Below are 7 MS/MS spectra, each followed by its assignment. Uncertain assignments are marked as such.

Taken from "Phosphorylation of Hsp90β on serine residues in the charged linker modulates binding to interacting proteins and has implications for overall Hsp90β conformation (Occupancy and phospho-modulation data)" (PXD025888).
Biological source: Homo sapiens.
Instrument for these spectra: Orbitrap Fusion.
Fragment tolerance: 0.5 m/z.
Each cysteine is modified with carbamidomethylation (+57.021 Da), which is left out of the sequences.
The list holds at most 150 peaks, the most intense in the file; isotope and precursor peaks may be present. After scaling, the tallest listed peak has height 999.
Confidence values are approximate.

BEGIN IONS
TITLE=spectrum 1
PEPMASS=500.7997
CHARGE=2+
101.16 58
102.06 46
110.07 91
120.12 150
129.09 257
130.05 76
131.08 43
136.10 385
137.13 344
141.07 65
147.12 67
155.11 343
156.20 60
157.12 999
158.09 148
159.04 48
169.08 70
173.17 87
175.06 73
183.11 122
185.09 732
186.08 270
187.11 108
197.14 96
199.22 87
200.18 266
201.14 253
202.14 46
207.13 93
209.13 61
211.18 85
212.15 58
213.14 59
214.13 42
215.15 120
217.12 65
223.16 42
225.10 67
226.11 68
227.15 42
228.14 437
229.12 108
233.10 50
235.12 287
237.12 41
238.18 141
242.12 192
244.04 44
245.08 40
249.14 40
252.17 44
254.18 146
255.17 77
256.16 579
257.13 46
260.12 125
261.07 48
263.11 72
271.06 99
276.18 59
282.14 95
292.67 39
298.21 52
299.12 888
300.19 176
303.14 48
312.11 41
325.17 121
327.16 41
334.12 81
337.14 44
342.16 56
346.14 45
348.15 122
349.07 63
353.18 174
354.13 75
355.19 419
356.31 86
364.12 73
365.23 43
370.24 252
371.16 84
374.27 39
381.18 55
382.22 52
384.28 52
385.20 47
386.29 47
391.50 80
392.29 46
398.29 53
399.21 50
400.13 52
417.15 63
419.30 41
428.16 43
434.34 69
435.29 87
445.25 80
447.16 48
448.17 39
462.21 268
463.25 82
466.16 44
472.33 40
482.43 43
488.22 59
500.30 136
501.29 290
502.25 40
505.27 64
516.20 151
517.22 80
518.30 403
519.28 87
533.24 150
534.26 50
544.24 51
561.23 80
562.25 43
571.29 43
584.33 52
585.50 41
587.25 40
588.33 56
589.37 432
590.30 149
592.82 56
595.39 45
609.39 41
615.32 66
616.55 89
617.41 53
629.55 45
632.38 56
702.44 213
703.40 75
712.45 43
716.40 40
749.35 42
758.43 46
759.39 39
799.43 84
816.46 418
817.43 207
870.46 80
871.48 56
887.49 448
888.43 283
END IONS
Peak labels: y1 = 155.11, y2 = 256.16, y3 = 355.19, y4 = 518.30, y5 = 589.37, y6 = 702.44, y7 = 816.46, y8 = 887.49, b2 = 185.09, b3 = 299.12, y2-H2O = 238.18, y5-H2O = 571.29, y7-NH3 = 799.43, y8-NH3 = 870.46, b3-NH3 = 282.14, a2 = 157.12, Imm-Y = 136.10, y3 isotope = 356.31, y4 isotope = 519.28, y5 isotope = 590.30, y6 isotope = 703.40, y7 isotope = 817.43, y8-NH3 isotope = 871.48, y8 isotope = 888.43
ID: IANLAYVTK[+8.0142]
Estimated confidence: confident, 99%
Protein match: Helicase MOV-10 (MOV10, Q9HCE1)
Residues: 63-71
Measured neutral mass: 999.585 Da

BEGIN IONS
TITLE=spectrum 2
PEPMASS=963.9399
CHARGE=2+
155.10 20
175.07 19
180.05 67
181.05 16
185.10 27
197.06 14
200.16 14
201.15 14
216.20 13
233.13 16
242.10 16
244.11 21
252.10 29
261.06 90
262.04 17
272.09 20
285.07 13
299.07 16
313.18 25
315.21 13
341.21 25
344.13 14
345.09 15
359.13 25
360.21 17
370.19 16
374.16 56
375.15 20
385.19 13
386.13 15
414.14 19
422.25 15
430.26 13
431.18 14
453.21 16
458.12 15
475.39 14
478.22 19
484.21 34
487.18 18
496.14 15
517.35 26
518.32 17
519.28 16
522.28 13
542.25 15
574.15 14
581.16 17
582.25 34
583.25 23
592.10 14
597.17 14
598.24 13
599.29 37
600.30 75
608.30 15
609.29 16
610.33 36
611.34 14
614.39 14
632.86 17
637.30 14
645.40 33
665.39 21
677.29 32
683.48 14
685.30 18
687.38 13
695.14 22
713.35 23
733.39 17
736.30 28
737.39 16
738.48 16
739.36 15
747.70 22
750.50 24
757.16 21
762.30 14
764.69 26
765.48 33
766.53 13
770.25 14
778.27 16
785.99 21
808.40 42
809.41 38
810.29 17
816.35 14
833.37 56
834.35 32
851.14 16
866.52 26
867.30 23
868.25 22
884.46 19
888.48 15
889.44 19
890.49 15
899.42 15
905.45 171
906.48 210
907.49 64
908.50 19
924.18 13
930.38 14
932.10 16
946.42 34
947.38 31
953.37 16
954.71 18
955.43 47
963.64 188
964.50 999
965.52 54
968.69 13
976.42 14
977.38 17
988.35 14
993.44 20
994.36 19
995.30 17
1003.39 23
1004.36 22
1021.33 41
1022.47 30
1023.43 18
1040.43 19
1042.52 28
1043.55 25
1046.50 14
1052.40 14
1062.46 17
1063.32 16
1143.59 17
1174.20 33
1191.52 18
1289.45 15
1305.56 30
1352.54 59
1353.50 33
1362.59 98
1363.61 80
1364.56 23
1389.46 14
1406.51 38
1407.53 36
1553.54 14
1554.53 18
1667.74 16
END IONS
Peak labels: y1 = 155.10, y3 = 313.18, y5 = 542.25, y6 = 599.29, y8 = 833.37, y9 = 947.38, y10 = 1062.46, y12 = 1305.56, y13 = 1406.51, y14 = 1553.54, b2 = 261.06, b3 = 374.16, y6-NH3 = 582.25, y8-NH3 = 816.35, y9-NH3 = 930.38, y13-NH3 = 1389.46, a2 = 233.13, b3 isotope = 375.15, y8 isotope = 834.35, y13 isotope = 1407.53
ID: IM[+15.9949]LFTNEDNPHGNDSAK[+8.0142]
Estimated confidence: confident, 99%
Protein match: X-ray repair cross-complementing protein 6 (XRCC6, P12956)
Residues: 166-182
Measured neutral mass: 1925.865 Da

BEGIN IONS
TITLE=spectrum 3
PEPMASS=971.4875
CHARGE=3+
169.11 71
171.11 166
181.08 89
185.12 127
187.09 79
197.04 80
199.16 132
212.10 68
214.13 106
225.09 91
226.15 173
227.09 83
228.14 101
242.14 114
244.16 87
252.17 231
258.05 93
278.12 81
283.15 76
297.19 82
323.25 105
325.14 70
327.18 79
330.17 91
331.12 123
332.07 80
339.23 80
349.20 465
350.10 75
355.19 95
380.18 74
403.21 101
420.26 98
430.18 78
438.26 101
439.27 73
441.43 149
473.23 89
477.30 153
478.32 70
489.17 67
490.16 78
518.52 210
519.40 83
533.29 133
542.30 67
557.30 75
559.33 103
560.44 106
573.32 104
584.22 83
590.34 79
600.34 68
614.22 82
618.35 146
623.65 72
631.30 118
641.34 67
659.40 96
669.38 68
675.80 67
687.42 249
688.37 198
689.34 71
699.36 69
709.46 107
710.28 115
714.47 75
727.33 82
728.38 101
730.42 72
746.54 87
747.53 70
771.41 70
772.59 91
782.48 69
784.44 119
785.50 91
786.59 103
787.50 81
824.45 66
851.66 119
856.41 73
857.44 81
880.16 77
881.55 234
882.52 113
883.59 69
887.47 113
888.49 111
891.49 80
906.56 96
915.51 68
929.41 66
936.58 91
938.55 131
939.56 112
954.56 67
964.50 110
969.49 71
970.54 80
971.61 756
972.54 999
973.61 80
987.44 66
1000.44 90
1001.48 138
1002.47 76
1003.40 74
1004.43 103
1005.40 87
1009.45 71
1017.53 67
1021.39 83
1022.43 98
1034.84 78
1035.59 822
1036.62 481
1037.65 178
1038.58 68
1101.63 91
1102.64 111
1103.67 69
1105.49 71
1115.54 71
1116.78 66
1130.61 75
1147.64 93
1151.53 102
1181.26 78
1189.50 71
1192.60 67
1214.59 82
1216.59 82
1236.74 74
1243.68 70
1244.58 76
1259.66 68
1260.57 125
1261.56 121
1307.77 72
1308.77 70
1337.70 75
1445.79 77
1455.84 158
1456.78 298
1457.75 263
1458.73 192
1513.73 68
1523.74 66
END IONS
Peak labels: -
ID: no peptide assigned
Measured neutral mass: 2911.441 Da

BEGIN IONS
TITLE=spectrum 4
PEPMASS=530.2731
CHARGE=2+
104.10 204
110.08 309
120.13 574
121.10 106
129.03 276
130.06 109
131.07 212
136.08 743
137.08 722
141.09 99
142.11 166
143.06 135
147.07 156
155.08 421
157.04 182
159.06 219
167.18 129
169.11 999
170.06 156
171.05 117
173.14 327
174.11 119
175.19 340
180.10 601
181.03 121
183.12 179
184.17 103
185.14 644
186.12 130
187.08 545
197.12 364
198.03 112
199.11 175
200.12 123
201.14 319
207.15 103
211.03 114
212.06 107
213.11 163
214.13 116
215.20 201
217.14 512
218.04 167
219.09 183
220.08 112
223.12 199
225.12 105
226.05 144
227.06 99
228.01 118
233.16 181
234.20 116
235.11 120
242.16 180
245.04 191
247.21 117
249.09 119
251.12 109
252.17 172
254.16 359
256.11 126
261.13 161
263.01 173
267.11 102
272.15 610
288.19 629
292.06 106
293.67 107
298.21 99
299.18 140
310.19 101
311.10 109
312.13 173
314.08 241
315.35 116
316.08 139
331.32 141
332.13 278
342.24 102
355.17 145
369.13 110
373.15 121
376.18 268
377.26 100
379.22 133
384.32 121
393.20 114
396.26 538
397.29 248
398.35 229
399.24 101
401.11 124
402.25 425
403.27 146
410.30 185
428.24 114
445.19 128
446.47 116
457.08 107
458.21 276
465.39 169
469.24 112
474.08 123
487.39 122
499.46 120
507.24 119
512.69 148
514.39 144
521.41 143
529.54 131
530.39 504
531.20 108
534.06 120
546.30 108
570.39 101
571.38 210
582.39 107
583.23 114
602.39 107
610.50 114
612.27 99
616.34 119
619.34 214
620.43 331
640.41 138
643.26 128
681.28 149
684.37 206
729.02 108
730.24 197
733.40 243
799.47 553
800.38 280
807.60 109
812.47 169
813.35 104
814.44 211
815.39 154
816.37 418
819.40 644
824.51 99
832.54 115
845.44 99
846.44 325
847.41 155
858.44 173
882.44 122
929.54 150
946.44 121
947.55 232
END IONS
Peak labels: -
ID: no peptide assigned
Measured neutral mass: 1058.532 Da

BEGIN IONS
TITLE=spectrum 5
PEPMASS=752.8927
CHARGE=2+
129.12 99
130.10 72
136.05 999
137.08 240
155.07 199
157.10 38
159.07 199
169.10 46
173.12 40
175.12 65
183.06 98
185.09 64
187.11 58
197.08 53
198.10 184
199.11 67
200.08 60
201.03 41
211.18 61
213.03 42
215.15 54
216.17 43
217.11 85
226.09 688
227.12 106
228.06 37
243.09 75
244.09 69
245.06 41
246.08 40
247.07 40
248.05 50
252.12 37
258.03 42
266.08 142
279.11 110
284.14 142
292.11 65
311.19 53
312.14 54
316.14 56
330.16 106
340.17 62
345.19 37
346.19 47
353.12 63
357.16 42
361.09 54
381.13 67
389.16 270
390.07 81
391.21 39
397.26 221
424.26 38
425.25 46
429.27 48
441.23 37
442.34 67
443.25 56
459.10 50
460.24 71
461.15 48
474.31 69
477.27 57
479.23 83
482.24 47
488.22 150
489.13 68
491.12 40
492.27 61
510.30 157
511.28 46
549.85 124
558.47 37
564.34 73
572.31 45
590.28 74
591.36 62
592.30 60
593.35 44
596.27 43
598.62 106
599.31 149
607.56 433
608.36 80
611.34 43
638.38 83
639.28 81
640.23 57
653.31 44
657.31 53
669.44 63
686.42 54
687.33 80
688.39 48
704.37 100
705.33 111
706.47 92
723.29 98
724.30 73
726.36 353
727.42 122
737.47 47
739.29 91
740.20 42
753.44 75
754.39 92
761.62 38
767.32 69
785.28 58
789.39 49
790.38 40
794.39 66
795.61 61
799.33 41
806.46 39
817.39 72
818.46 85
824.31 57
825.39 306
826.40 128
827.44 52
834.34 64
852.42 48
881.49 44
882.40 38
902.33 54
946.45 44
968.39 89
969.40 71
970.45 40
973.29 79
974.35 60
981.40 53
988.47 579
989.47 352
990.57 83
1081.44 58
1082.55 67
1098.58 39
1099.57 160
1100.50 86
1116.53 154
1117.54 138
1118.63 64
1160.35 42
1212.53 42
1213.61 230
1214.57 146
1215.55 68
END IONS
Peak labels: y1 = 155.07, y2 = 284.14, y3 = 397.26, y4 = 510.30, y6 = 726.36, y7 = 825.39, y8 = 988.47, y9 = 1116.53, y10 = 1213.61, y10²⁺ = 607.56, b2 = 129.12, b3 = 292.11, b4 = 389.16, y2-H2O = 266.08, y4-H2O = 492.27, y9-H2O = 1098.58, y9-NH3 = 1099.57, Imm-Y = 136.05, b4 isotope = 390.07, y4 isotope = 511.28, y6 isotope = 727.42, y7 isotope = 826.40, y8 isotope = 989.47, y9-NH3 isotope = 1100.50, y9 isotope = 1117.54, y10 isotope = 1214.57
ID: AGYPQYVSEILEK[+8.0142]
Estimated confidence: confident, 99%
Protein match: Leucine-rich PPR motif-containing protein, mitochondrial (LRPPRC, P42704)
Residues: 315-327
Measured neutral mass: 1503.771 Da

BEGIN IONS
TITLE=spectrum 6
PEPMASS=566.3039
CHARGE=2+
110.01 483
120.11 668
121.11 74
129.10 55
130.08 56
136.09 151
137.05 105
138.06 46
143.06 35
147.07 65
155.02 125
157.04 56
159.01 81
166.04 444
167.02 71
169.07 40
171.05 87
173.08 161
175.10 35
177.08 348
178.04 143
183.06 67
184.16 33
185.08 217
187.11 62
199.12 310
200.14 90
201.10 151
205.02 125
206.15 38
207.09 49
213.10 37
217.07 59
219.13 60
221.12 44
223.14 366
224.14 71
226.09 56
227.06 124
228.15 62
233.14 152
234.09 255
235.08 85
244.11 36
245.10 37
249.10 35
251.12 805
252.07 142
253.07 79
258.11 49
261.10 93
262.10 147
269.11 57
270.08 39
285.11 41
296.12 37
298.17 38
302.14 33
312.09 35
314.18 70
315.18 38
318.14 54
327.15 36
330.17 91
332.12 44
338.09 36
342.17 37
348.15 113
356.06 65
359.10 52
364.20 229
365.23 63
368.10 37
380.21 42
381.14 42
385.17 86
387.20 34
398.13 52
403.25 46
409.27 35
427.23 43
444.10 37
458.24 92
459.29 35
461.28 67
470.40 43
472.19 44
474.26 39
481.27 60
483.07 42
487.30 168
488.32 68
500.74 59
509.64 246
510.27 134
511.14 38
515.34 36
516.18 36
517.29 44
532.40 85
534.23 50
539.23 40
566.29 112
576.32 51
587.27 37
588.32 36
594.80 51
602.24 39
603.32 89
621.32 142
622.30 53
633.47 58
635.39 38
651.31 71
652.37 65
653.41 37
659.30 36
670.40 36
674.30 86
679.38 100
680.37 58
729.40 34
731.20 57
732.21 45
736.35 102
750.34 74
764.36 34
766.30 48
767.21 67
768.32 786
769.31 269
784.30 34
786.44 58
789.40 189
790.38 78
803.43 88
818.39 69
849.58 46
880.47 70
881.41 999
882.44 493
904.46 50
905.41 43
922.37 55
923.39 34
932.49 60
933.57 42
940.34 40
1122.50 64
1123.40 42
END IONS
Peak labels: y1 = 185.08, y2 = 332.12, y3 = 403.25, y4 = 534.23, y5 = 621.32, y6 = 768.32, y7 = 881.41, y8²⁺ = 509.64, b2 = 251.12, b3 = 364.20, b6 = 729.40, y2-H2O = 314.18, y3-H2O = 385.17, y6-H2O = 750.34, b2-H2O = 233.14, b2-NH3 = 234.09, a2 = 223.14, Imm-H = 110.01, Imm-F = 120.11, b3 isotope = 365.23, y5 isotope = 622.30, y6 isotope = 769.31, y7 isotope = 882.44
ID: IHLFSMAFR[+10.0083]
Estimated confidence: confident, 99%
Protein match: Protein unc-13 homolog D (UNC13D, Q70J99)
Residues: 519-527
Measured neutral mass: 1130.593 Da

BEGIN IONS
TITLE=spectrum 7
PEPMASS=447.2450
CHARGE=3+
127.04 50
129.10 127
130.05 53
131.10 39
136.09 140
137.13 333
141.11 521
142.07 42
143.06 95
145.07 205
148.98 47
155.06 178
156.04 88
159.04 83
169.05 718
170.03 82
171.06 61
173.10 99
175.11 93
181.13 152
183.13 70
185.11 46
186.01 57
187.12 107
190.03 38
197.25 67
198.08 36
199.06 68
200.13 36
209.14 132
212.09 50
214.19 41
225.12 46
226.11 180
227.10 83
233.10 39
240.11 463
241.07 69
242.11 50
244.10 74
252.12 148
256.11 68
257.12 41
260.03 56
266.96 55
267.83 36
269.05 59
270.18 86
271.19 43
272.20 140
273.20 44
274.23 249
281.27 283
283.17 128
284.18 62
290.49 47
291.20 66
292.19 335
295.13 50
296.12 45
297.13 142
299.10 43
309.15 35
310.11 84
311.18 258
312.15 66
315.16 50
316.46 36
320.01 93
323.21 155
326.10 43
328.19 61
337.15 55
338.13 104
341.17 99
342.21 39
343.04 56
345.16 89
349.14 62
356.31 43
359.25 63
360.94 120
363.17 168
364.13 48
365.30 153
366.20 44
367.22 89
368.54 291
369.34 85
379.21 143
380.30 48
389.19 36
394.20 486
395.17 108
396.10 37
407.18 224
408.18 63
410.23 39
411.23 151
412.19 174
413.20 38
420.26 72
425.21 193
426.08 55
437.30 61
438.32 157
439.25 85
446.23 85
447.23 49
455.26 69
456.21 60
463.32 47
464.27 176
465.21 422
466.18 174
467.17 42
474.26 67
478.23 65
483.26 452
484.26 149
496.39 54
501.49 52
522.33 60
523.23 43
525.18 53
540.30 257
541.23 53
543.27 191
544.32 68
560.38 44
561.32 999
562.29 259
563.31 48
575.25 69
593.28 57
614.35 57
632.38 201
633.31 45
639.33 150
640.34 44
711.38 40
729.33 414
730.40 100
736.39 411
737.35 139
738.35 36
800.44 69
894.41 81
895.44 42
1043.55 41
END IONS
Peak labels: y1 = 155.06, y2 = 292.19, y3 = 363.17, y4 = 464.27, y5 = 561.32, y5²⁺ = 281.27, y6 = 632.38, y7 = 729.33, y7²⁺ = 365.30, y8 = 800.44, y11 = 1043.55, b2 = 129.10, b3 = 226.11, b4 = 297.13, b7 = 540.30, y1-H2O = 137.13, y3-H2O = 345.16, y5-H2O = 543.27, y6-H2O = 614.35, a6 = 411.23, y3 isotope = 364.13, b7 isotope = 541.23, y5 isotope = 562.29, y6 isotope = 633.31, y7 isotope = 730.40
ID: GAPAAATAPAPTAHK[+8.0142]
Estimated confidence: confident, 99%
Protein match: Histone H1.10 (H1-10, Q92522)
Residues: 129-143
Measured neutral mass: 1338.713 Da